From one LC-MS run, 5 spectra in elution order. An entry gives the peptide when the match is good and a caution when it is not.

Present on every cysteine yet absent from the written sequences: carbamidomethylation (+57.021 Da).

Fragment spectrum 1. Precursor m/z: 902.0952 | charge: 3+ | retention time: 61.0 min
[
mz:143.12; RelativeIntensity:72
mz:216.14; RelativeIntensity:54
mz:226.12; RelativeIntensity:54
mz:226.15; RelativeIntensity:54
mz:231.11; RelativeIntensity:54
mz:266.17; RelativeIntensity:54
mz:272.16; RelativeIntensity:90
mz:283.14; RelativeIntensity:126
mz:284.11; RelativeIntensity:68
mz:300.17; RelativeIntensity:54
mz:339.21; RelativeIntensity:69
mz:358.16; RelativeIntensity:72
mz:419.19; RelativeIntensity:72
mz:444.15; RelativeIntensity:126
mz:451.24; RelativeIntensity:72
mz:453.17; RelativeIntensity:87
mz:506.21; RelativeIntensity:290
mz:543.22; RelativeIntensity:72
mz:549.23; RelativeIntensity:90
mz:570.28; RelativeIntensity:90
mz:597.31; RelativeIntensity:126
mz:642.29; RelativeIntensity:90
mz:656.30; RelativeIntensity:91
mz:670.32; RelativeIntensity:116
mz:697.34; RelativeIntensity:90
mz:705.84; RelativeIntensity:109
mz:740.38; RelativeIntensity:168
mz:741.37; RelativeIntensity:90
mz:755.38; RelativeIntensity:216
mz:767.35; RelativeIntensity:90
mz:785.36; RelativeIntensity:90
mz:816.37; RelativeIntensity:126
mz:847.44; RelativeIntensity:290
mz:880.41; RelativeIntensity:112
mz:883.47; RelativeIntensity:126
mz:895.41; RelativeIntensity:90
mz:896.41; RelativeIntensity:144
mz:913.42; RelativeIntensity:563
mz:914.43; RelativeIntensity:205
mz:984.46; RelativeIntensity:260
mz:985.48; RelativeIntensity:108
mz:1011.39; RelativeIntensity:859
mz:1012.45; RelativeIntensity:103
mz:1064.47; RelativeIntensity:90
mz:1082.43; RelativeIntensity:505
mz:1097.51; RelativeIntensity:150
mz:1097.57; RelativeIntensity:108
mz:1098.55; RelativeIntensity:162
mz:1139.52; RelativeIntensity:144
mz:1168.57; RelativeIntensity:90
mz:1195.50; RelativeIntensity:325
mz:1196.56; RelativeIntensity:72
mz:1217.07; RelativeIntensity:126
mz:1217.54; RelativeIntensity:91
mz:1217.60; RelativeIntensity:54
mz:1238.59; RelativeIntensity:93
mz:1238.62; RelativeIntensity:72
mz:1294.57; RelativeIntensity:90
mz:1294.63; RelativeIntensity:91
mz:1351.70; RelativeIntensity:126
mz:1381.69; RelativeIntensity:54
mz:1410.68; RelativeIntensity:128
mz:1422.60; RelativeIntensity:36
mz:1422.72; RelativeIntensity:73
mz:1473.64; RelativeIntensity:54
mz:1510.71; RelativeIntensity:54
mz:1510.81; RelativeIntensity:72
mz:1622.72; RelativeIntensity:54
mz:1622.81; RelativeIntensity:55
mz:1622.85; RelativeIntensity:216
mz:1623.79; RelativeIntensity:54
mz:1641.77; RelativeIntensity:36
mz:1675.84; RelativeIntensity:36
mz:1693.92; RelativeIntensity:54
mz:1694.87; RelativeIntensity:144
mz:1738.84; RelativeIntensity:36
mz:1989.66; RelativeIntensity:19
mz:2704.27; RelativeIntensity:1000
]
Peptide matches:
* VATPANWKPGECVVIAPGVS[Phospho]DEEAK, 90%
Matched peaks:
  143.12 a2
  226.12 int. APG
  226.15 int. KP
  272.16 b3
  339.21 int. IAPG
  444.15 int. PGEC
  506.21 y9++
  597.31 int. PANWK
  656.30 b12++
  697.34 y13++
  705.84 b13++
  740.38 b7
  755.38 b14++
  816.37 y8-H3PO4
  847.44 b16++
  896.41 precursor-NH3+++
  913.42 y9-H3PO4
  984.46 y10-H3PO4
  1011.39 y9
  1082.43 y10
  1195.50 y11
  1217.07 y22++
  1294.57 y12
  1410.68 b13
  1622.85 b15
  1641.77 y16-H3PO4
  1675.84 b16-H2O
  1738.84 y17-H3PO4
  2704.27 precursor

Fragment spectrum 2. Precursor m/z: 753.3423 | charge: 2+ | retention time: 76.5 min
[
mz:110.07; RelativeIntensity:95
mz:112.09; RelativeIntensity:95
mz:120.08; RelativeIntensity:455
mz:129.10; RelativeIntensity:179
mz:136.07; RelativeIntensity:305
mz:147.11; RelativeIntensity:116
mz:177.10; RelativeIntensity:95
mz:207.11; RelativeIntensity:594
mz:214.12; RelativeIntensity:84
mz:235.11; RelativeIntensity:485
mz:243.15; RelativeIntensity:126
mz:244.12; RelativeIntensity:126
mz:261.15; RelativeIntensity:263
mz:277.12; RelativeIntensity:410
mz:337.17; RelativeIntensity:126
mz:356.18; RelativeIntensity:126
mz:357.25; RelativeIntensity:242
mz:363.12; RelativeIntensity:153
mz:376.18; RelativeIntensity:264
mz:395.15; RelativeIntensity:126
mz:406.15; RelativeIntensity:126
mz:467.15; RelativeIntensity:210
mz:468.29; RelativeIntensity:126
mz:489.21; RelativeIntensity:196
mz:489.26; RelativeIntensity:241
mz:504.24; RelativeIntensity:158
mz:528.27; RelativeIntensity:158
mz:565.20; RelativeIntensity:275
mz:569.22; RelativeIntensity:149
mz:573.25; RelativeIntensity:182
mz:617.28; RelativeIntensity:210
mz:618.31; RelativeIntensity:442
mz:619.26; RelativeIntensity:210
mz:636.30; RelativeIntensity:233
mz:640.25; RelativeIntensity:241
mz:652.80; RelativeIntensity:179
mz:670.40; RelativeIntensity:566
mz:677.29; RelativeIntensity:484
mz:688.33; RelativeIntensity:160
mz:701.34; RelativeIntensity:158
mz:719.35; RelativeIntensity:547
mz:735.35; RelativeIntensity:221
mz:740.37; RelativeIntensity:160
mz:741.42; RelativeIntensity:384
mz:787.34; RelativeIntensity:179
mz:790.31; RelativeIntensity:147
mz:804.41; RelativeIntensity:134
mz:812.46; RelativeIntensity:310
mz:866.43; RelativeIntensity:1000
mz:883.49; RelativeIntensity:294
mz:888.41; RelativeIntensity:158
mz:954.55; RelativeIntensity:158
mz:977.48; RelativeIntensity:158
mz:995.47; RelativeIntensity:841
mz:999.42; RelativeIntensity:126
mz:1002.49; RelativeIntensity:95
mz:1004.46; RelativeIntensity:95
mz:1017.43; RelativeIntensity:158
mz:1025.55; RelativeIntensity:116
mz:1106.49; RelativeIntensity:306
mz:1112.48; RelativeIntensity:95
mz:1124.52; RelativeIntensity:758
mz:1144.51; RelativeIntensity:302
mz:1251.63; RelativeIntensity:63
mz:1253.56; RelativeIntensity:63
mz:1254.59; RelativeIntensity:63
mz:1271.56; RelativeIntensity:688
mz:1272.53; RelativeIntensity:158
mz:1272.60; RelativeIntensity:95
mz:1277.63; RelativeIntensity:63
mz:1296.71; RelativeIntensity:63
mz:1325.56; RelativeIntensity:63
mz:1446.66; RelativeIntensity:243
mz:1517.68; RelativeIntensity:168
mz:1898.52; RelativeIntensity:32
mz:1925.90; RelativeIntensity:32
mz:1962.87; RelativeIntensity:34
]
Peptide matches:
* AYFEEFTELDNK, 99%
Matched peaks:
  120.08 immonium F
  136.07 immonium Y
  147.11 y1
  207.11 a2
  235.11 b2
  376.18 y3
  489.26 y4
  569.22 int. YFEE
  618.31 y5
  636.30 y10++
  640.25 b5
  701.34 y6-H2O
  719.35 y6
  787.34 b6
  866.43 y7
  995.47 y8
  999.42 b8-H2O
  1017.43 b8
  1106.49 y9-H2O
  1112.48 b9-H2O
  1124.52 y9
  1253.56 y10-H2O
  1271.56 y10

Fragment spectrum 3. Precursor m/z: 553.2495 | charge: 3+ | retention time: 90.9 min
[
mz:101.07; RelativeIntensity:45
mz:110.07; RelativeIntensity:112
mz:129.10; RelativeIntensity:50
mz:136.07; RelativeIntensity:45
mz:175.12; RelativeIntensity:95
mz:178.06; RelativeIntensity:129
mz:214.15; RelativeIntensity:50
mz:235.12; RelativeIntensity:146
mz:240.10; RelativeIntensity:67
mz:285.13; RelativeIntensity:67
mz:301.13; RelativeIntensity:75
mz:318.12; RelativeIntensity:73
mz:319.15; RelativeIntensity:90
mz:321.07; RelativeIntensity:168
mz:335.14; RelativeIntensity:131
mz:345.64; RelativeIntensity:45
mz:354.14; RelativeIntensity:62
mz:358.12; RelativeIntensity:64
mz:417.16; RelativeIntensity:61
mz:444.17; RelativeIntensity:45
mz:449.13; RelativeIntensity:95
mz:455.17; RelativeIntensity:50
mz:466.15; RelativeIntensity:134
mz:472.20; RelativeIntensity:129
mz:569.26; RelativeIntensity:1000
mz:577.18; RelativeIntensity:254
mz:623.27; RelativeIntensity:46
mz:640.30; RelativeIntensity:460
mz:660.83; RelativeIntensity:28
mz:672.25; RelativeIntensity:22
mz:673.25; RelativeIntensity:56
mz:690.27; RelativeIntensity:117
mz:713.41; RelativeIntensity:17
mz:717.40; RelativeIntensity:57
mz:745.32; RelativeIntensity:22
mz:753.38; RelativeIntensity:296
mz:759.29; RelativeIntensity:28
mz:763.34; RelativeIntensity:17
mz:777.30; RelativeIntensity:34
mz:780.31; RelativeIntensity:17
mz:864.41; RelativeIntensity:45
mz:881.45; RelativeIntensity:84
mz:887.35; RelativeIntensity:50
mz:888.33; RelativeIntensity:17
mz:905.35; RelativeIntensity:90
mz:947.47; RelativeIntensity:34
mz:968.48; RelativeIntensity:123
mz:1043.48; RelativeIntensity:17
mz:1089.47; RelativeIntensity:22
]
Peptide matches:
* CCQQLSQIAPHCR, 99%
Matched peaks:
  110.07 immonium H
  175.12 y1
  235.12 int. PH
  285.13 y4++
  318.12 y2-NH3
  321.07 b2
  335.14 y2
  449.13 b3
  455.17 y3-NH3
  472.20 y3
  569.26 y4
  577.18 b4
  623.27 y5-NH3
  640.30 y5
  660.83 y11-NH3++
  672.25 b5-H2O
  673.25 b5-NH3
  690.27 b5
  753.38 y6
  759.29 b6-H2O
  777.30 b6
  864.41 y7-NH3
  881.45 y7
  887.35 b7-H2O
  888.33 b7-NH3
  905.35 b7
  968.48 y8
  1089.47 b9

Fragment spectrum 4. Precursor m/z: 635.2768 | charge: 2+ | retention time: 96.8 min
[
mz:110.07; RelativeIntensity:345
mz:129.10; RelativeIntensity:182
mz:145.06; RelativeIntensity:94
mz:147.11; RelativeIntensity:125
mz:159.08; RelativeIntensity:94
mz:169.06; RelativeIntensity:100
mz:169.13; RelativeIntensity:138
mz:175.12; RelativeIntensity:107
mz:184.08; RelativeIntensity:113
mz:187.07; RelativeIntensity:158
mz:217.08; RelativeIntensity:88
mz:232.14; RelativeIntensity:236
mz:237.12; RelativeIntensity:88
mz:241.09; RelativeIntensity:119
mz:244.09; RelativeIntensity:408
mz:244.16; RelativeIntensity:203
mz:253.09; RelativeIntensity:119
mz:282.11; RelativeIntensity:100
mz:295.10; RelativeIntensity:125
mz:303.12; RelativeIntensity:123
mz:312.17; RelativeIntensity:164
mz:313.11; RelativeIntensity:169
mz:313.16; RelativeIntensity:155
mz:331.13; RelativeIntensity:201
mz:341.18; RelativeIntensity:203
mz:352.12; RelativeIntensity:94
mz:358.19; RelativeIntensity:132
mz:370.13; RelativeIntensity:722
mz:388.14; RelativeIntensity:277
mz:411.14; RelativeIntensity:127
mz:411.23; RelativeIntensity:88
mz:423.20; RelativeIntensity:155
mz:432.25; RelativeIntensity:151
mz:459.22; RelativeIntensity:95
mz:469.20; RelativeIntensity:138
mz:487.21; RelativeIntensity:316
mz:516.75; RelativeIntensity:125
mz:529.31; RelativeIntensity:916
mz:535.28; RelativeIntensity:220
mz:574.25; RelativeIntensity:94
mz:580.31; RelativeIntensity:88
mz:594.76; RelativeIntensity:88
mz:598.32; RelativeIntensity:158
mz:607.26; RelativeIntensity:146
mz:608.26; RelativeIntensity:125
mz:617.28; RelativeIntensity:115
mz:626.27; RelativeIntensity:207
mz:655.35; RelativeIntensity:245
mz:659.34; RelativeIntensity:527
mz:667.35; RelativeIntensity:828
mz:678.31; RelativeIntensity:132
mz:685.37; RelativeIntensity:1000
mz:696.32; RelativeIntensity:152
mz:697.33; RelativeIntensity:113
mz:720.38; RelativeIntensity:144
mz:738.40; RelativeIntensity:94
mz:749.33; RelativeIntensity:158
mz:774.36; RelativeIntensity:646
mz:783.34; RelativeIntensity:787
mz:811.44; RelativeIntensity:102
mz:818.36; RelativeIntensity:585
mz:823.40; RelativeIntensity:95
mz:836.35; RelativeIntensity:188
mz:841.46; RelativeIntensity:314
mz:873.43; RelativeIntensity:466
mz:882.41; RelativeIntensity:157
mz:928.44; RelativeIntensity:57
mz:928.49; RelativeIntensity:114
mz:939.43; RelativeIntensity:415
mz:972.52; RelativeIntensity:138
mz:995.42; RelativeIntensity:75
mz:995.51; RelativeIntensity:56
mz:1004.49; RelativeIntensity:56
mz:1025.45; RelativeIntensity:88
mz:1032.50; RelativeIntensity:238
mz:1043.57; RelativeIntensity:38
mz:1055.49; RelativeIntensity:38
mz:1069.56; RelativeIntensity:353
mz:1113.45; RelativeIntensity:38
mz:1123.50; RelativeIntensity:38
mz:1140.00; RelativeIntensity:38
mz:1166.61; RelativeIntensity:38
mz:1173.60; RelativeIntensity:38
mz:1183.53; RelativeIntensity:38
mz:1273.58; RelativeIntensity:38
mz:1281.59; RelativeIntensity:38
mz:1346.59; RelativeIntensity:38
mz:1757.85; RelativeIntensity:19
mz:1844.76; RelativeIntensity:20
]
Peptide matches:
* [Acetyl]-SGGSGVSS[Phospho]PSLGR, 99%
Matched peaks:
  145.06 int. GS
  159.08 a2
  169.06 b2-H2O
  175.12 y1
  187.07 b2
  232.14 y2
  244.09 b3
  331.13 b4
  370.13 b5-H2O
  388.14 b5
  432.25 y4
  459.22 a6
  469.20 b6-H2O
  487.21 b6
  529.31 y5
  574.25 b7
  598.32 y6-H3PO4
  626.27 precursor-H2O++
  678.31 y6-H2O
  685.37 y7-H3PO4
  696.32 y6
  783.34 y7
  841.46 y9-H3PO4
  882.41 y8
  928.49 y10-H3PO4
  939.43 y9

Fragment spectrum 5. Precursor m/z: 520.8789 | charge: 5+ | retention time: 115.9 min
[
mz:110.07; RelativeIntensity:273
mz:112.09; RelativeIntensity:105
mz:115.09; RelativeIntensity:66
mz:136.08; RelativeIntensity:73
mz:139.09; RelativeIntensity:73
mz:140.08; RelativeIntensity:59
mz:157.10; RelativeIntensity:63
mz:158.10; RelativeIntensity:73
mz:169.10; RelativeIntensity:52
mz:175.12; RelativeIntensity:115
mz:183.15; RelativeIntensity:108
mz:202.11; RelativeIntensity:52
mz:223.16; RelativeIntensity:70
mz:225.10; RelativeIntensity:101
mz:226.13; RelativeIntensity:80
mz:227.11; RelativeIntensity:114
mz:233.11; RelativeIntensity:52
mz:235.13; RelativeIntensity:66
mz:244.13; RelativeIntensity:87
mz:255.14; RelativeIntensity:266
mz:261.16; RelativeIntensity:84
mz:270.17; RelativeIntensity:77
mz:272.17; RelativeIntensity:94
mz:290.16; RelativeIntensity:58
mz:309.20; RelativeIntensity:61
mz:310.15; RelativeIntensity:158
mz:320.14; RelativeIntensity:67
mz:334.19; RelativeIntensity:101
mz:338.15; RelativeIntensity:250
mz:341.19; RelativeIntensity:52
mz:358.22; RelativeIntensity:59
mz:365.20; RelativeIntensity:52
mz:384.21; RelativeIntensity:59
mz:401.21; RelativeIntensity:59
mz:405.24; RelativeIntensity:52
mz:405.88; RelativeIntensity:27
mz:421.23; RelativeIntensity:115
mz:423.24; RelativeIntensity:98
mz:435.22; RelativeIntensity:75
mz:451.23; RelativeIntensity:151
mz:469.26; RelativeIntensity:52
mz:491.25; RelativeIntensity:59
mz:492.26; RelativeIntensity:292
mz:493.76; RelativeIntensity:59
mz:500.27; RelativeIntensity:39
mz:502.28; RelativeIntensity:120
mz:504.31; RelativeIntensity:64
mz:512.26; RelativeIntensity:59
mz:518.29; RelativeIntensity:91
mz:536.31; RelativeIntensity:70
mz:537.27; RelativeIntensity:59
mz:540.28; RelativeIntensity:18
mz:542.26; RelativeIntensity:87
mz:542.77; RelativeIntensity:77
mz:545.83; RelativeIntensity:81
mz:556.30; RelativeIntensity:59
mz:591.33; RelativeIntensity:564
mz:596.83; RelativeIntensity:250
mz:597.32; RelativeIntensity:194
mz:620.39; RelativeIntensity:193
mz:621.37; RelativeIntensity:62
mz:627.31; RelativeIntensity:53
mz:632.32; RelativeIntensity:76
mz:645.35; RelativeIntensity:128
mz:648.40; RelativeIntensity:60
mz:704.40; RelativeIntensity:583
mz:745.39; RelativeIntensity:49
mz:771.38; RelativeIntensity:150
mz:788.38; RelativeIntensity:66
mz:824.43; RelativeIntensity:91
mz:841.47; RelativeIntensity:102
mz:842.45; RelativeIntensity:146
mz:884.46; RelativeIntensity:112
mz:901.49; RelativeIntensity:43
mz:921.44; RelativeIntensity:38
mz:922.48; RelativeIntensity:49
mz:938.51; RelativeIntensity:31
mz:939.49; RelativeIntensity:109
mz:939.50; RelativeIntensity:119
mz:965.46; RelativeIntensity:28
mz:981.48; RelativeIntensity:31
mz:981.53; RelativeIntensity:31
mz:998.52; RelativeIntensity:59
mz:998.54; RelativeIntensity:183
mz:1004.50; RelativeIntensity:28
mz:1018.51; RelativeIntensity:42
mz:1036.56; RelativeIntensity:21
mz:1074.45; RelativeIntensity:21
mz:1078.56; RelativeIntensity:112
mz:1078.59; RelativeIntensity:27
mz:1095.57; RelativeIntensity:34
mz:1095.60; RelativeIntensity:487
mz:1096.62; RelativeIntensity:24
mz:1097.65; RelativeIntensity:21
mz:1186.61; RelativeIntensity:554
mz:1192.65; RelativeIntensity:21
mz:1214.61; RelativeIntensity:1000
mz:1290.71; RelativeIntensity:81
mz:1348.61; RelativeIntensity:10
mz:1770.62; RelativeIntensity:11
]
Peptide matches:
* RSRS[Phospho]PPRPSLPPPPPIGSSRPER, 75%
* RS[Phospho]RSPPRPSLPPPPPIGSSRPER, 20%
The site of the modification is ambiguous.
Matched peaks (first sequence):
  158.10 y1-NH3
  175.12 y1
  226.13 b2-H2O
  227.11 b2-NH3
  235.13 b4-H3PO4++
  401.21 y3
  469.26 b4-H3PO4
  491.25 y9-NH3++
  502.28 b9-H3PO4++
  540.28 y4-NH3
  542.26 b9-H2O++
  596.83 y11++
  645.35 y12++
  704.40 b13-H3PO4++
  771.38 y7-NH3
  842.45 y16++
  884.46 y8-NH3
  901.49 y8
  998.54 y9
  1078.56 y10-NH3
  1095.60 y10
  1186.61 a10
  1192.65 y11
  1214.61 b10

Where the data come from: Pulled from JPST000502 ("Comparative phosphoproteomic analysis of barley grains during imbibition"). Sample details: organism: Hordeum vulgare; strain: Golden Promise; material: embryo; extract: phosphopeptide enrichment (HAMMOC, titania). Cleaved with trypsin. Instrument | TripleTOF 5600.